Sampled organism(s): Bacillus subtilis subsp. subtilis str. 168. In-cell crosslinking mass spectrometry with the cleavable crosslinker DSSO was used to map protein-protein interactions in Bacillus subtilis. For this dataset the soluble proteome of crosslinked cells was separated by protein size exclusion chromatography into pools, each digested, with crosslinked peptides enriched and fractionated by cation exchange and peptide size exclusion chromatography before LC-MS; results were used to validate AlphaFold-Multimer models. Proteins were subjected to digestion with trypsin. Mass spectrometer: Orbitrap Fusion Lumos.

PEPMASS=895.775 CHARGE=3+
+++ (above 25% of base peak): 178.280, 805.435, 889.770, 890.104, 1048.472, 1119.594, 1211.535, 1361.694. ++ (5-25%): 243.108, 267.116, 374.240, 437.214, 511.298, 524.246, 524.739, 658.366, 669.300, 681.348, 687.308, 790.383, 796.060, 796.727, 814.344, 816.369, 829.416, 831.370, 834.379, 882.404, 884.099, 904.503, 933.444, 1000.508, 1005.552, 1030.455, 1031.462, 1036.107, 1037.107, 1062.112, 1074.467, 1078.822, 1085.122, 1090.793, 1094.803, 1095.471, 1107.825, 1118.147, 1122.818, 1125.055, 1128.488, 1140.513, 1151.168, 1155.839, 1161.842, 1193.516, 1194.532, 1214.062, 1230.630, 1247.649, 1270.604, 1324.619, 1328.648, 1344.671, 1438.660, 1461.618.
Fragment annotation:
374.24,y3
511.30,y4
658.37,y5
805.44,y6
904.50,y7
1005.55,y8
1119.59,y9
1247.65,y10
1361.69,y11
681.35,y11++
1125.06,y18++
796.06,y19+++
437.21,b4
524.25,b5
687.31,b6
834.38,b7
933.44,b8
1048.47,b9
524.74,b9++
1211.54,b10
1324.62,b11
1438.66,b12
1230.63,y10-NH3
1344.67,y11-NH3
669.30,b6-H2O
816.37,b7-H2O
1030.46,b9-H2O
1193.52,b10-H2O
882.40,b15-H2O++
889.77,prec-H2O+++
890.10,prec-NH3+++
243.11,int(NQ)
1031.46,b9-H2O isotope
ID: EAVHSYFVDYINQNTVFFHNLK - near certain, 99%
Elemental formula: C126H177N31O35; Matched intensity: 64%; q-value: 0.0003; Taxon: Bacillus subtilis; Observed mass: 2684.303 Da